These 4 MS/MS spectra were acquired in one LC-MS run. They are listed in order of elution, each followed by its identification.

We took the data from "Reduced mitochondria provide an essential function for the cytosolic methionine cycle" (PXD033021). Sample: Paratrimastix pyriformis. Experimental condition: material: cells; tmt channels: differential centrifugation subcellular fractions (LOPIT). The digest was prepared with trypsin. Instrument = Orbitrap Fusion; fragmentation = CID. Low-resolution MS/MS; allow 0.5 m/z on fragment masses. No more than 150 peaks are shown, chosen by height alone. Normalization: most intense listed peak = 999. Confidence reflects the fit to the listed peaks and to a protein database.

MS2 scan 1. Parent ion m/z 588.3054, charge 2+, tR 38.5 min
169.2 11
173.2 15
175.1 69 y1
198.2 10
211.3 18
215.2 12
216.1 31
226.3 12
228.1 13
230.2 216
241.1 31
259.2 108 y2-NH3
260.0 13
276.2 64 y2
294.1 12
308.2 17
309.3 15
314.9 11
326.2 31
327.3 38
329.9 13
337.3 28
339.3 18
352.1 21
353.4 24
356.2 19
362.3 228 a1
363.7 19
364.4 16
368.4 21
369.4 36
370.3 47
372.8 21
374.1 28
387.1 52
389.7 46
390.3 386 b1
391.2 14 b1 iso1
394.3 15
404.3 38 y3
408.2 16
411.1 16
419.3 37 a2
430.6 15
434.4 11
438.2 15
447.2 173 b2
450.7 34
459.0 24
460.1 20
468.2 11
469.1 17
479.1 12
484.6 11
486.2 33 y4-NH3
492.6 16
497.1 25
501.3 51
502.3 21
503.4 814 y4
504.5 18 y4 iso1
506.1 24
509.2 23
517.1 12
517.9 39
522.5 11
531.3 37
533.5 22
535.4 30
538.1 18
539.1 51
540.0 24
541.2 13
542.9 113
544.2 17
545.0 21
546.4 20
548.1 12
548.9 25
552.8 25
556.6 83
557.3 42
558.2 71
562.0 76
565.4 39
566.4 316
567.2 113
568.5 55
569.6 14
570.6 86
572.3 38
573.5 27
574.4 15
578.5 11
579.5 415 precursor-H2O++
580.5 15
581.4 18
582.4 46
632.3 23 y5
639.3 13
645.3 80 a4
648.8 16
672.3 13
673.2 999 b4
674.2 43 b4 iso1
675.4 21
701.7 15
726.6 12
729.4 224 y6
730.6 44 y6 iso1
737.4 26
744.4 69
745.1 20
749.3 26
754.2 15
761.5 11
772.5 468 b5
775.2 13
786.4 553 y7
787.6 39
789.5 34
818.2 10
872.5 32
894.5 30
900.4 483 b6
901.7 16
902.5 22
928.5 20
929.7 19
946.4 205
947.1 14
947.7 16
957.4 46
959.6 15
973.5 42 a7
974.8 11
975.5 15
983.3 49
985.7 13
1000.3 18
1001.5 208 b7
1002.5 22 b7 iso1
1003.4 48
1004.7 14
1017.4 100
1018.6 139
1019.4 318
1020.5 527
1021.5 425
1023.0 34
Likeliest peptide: (tmt)-C(cam)GPEVQTR
Confidence in the match: 99%

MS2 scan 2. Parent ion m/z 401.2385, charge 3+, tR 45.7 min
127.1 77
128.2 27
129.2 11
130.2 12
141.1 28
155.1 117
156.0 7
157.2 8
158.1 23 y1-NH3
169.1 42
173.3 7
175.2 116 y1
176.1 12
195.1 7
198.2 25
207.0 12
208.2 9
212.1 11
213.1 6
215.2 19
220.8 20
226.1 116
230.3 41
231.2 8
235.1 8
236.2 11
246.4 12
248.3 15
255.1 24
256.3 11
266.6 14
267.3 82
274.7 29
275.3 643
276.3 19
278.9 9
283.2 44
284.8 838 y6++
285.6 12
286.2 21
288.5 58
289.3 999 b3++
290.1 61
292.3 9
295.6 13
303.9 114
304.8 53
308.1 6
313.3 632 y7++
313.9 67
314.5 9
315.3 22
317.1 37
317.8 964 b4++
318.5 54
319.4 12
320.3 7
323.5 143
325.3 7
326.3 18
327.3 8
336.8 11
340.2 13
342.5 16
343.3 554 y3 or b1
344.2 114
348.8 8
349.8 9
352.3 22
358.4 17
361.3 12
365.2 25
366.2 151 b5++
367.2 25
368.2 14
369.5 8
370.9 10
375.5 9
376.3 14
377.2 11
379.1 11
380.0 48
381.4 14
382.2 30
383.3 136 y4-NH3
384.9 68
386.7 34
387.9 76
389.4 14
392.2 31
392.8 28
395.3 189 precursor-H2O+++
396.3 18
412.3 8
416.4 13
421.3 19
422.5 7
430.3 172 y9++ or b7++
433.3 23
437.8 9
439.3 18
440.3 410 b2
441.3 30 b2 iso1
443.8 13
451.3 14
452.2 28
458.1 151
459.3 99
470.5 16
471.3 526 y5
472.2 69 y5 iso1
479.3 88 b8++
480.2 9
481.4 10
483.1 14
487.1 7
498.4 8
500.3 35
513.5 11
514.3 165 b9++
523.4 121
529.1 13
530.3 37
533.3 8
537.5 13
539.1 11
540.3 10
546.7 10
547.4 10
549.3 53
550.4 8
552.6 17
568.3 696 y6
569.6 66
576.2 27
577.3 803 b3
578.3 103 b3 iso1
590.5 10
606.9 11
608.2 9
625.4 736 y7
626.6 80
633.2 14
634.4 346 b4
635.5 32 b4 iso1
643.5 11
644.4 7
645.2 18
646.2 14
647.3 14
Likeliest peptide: (tmt)-LPHGPAGPAR
Confidence in the match: 99%

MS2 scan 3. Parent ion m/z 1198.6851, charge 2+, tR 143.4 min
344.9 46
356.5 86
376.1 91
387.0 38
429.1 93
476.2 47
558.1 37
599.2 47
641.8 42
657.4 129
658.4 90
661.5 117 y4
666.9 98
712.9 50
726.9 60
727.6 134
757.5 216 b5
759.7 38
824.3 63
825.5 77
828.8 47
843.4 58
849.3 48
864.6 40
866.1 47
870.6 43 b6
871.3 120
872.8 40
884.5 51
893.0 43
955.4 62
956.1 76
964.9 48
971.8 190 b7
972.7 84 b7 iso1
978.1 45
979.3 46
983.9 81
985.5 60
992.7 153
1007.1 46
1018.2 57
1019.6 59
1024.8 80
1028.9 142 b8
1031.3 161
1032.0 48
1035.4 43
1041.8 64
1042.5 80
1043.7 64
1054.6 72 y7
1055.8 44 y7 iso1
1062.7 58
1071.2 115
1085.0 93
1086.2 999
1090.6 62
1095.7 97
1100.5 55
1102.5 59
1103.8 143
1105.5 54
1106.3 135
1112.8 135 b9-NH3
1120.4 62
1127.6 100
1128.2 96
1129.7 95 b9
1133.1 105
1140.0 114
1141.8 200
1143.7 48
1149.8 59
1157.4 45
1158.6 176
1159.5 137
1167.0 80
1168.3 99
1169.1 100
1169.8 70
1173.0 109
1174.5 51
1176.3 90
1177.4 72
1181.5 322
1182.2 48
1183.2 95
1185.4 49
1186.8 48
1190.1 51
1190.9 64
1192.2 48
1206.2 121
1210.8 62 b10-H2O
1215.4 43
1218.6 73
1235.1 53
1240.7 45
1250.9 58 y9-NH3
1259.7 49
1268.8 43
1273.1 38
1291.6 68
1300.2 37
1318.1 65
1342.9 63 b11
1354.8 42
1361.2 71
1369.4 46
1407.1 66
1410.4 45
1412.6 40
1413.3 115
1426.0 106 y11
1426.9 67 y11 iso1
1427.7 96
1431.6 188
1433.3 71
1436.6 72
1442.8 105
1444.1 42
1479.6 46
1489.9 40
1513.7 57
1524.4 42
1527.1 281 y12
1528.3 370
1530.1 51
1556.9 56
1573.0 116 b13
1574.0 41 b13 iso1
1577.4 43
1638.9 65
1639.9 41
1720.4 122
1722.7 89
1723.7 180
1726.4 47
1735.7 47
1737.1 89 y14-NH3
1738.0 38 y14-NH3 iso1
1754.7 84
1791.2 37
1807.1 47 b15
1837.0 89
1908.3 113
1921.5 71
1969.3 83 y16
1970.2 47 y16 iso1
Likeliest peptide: (tmt)-VVNTNITGTVNVMYALTK(tmt)
Confidence in the match: 99%

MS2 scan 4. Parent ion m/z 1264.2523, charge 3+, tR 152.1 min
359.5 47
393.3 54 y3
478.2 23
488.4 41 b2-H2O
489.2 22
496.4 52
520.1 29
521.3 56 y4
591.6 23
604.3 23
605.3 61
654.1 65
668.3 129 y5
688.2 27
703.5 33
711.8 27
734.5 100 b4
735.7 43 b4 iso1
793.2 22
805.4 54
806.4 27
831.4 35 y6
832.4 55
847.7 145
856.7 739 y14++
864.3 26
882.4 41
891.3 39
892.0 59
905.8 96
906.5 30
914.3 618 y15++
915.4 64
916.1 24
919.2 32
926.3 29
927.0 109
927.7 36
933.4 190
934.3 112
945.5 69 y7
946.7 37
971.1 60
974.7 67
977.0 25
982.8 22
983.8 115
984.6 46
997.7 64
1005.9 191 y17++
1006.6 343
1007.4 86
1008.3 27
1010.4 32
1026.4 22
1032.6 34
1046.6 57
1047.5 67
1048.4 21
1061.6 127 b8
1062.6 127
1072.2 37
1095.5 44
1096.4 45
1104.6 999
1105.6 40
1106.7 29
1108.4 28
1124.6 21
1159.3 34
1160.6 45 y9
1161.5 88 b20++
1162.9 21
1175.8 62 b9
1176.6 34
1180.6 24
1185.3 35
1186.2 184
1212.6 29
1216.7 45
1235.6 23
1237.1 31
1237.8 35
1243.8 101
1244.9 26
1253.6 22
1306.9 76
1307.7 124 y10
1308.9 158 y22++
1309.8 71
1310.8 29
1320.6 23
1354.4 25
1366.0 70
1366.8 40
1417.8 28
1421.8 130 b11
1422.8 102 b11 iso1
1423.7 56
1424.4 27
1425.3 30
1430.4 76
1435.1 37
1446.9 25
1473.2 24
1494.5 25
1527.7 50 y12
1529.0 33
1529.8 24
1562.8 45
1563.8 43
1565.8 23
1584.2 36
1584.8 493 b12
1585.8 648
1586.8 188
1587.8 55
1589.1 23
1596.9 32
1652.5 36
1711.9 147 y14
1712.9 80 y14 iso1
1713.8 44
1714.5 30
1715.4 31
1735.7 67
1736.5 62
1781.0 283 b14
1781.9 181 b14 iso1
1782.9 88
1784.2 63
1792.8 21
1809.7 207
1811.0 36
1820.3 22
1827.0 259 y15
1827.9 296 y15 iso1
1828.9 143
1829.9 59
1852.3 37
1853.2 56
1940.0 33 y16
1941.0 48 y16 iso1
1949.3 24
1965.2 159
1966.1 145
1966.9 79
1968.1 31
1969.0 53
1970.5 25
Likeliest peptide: (tmt)-EFVEAQGANMDYPVAIDPSGYM(ox)NTNYFQAFR
Confidence in the match: 99%